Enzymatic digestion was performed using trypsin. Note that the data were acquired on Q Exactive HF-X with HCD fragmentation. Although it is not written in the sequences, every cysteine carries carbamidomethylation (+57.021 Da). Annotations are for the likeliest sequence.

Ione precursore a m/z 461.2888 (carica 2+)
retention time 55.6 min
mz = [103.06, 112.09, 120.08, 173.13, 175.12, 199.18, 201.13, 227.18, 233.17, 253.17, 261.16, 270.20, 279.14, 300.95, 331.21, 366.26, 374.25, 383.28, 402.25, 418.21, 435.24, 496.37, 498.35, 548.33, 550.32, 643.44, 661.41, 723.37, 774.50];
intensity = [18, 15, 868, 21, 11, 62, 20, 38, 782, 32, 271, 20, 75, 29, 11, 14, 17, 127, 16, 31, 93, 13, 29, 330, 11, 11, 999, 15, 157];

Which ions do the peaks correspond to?
| m/z | ion |
|---|---|
| 279.14 | y2 +PY |
| 435.24 | y3 +R |
| 548.33 | y4 +I |
| 661.41 | y5 +L |
| 331.21 | y5(2+) |
| 774.50 | y6 +L |
| 261.16 | b2 +FL |
| 374.25 | b3 +L |
| 643.44 | b5 +IR |
| 418.21 | y3-NH3 |
| 233.17 | a2 |
| 199.18 | internal-LL-CO |
| 227.18 | internal-LL |
| 270.20 | internal-IR |
| 383.28 | internal-LIR |
| 496.37 | internal-LLIR |
| 112.09 | imm R-NH3 |
| 120.08 | imm F |

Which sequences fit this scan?
FLLIRPY
Estimated probability: 99%

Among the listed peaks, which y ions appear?
y2, y3, y4, y5 and y6.

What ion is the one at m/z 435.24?
Identity of m/z 435.24: y3 - the last 3 residues (RPY), charge 1+.

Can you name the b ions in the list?
b2, b3 and b5.